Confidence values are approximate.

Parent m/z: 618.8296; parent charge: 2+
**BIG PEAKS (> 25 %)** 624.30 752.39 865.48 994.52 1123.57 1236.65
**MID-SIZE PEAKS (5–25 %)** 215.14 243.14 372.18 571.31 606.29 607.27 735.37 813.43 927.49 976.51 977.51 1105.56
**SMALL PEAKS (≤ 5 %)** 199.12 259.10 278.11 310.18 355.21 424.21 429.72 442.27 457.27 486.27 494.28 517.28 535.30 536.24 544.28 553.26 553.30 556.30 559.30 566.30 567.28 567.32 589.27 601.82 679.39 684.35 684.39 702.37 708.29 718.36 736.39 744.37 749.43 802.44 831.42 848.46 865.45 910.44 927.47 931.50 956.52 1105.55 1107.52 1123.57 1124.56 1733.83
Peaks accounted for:
| m/z | ion |
|---|---|
| 215.14 | a2 |
| 243.14 | b2 |
| 278.11 | internal NY |
| 310.18 | y2 |
| 372.18 | b3 |
| 424.21 | y3 |
| 442.27 | internal EIKA |
| 536.24 | y4-NH3 |
| 553.26 | y4 |
| 606.29 | y5-H2O |
| 607.27 | y5-NH3 |
| 624.30 | y5 |
| 684.39 | b6 |
| 735.37 | y6-NH3 |
| 752.39 | y6 |
| 813.43 | b7 |
| 848.46 | y7-NH3 |
| 865.48 | y7 |
| 910.44 | b8-NH3 |
| 927.47 | b8 |
| 976.51 | y8-H2O |
| 977.51 | y8-NH3 |
| 994.52 | y8 |
| 1105.55 | y9-H2O |
| 1123.57 | y9 |
| 1124.56 | y9 13C |
| 1236.65 | precursor |
Peptide: LEEIKAENYK 99%
Matched intensity: 72%
Precursor neutral mass: 1235.645 Da

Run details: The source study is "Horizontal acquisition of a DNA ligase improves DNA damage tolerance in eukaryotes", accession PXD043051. Organism of origin: Adineta vaga. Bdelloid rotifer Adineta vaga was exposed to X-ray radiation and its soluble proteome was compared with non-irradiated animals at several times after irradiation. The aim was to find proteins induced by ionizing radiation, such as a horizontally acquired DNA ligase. Experimental condition: material: whole animal soluble protein extract. The digesting enzyme was trypsin. Analysis was carried out on timsTOF Pro.